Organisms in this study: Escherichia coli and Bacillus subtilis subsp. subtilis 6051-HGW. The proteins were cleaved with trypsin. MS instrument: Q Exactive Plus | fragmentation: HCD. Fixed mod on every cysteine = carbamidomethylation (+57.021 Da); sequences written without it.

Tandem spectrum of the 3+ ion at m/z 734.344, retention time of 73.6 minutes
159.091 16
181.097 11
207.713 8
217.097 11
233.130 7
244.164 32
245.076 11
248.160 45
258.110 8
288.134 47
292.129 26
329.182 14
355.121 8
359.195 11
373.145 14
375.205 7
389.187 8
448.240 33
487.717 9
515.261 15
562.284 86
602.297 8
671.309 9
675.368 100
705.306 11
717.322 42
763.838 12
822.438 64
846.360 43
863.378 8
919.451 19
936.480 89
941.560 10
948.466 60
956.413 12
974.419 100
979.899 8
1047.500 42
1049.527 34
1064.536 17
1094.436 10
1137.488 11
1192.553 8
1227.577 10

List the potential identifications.
KAEWSDEQYQNFINAETK, 99%

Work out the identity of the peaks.
675.368 y6, 974.419 b8, 936.480 y8, 562.284 y5, 822.438 y7, 248.160 y2, 846.360 b7, 1047.500 y9-NH3, 717.322 b6, 448.240 y4, 292.129 internal QY, 919.451 y8-NH3, 1064.536 y9, 159.091 Imm-W, 515.261 b4, 329.182 b3, 956.413 b8-H2O, 763.838 b12^2+, 1137.488 b9, 245.076 internal DE, 359.195 y3-H2O, 487.717 b8^2+, 602.297 b5, 258.110 internal EQ, 375.205 internal NFI

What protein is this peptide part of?
5-methyltetrahydropteroyltriglutamate--homocysteine methyltransferase (metE, P80877, Bacillus subtilis), residues 453 to 470.

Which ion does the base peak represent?
For m/z 675.368, the assignment is y6: the last 6 residues (INAETK), charge 1+.

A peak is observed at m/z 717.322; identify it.
Ion b6 is the peak at m/z 717.322: the first 6 residues (KAEWSD), charge 1+.